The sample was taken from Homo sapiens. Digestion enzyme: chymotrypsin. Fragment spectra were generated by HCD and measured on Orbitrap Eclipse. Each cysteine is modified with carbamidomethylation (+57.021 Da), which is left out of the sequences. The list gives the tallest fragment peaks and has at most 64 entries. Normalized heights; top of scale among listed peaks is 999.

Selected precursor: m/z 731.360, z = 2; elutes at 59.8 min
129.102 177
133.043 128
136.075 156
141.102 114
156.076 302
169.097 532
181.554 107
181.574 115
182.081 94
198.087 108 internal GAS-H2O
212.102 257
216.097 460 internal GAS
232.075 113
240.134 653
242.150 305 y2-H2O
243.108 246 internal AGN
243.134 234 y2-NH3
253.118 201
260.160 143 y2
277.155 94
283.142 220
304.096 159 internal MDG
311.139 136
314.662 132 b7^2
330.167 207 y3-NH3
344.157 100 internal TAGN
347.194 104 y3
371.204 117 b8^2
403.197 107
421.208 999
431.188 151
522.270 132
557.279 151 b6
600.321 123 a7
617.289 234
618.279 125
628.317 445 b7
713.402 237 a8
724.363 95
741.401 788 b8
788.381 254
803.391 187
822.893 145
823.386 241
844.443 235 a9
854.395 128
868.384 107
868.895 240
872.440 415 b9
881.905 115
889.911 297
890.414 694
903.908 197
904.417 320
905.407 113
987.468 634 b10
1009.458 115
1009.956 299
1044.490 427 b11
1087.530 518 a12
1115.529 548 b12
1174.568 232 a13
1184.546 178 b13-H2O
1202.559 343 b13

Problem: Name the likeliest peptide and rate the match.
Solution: RGTAGNALMDGASQL
Confidence in the match: near certain

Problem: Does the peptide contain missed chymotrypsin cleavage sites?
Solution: Cleavage was missed after L8, for a total of 1.